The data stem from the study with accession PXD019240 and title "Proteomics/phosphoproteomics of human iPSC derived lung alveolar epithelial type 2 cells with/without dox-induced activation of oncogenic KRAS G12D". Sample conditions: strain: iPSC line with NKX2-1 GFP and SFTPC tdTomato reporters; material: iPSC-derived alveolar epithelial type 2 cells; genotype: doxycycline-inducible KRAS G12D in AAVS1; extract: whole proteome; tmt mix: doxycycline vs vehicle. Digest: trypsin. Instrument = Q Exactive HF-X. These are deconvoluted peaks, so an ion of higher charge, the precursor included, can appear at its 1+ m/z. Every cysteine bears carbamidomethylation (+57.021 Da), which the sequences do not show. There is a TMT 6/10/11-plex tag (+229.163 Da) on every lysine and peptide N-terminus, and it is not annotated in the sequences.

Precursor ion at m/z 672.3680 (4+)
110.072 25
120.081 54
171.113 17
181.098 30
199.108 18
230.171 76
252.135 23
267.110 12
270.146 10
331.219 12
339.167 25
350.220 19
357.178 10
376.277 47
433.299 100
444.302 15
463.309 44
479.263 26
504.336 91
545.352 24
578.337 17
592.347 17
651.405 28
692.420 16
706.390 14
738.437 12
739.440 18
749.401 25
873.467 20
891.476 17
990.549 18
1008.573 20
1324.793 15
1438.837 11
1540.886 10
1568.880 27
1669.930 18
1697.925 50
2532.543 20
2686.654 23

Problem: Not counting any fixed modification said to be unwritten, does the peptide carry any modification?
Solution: Modifications to report: none.

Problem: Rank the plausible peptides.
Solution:
- TITFTSSKNEELQGNDSK 0.99

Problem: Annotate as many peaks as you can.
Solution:
Imm-F 120.081
whole tag 230.171
b1 331.219
y1 376.277
b2 444.302
y2 463.309
b3 545.352
y3 578.337
b4 692.420
y5 749.401
y7 990.549
b8 1324.793
b9 1438.837

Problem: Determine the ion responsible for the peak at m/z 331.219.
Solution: m/z 331.219 represents b1, namely the first residue (T), charge 1+.

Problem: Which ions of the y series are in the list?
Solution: y1, y2, y3, y5 and y7.

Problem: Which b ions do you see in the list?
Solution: b1, b2, b3, b4, b8 and b9.

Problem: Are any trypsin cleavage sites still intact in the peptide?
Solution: The chain stayed uncut after K8, which makes 1.